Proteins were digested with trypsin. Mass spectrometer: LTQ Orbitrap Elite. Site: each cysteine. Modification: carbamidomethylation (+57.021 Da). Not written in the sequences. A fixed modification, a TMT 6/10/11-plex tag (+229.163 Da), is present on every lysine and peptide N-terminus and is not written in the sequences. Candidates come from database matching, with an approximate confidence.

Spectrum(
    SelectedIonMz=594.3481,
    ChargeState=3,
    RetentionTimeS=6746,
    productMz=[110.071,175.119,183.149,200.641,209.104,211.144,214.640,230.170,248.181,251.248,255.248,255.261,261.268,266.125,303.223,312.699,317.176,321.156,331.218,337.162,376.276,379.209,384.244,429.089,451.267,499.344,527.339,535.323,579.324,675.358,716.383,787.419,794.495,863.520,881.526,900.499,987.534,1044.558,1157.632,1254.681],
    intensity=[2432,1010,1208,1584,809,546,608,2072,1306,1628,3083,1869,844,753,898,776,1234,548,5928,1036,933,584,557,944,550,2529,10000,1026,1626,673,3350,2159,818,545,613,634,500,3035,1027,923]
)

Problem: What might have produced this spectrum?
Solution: TPVPLGSLAHQIYR
Certainty: very strong
Close rivals: none close

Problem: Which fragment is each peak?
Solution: 527.34: b3 | 331.22: b1 | 716.38: y5 | 1044.56: y9 | 499.34: a3 | 110.07: imm. H | 787.42: y6 | 230.17: intact tag | 579.32: y4 | 183.15: internal-PL-CO | 337.16: internal-AHQ | 1157.63: y10 | 175.12: y1 | 1254.68: y11 | 303.22: a1 | 794.50: b6 | 209.10: internal-AH | 266.13: internal-HQ | 900.50: y7 | 881.53: b7 | 379.21: internal-HQI | 451.27: y3 | 321.16: y2-NH3 | 211.14: internal-PL | 863.52: b7-H2O | 987.53: y8

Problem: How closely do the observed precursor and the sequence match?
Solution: Error +1.5 ppm vs. calculated m/z 594.3472.

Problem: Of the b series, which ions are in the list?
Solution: b1, b3, b6 and b7.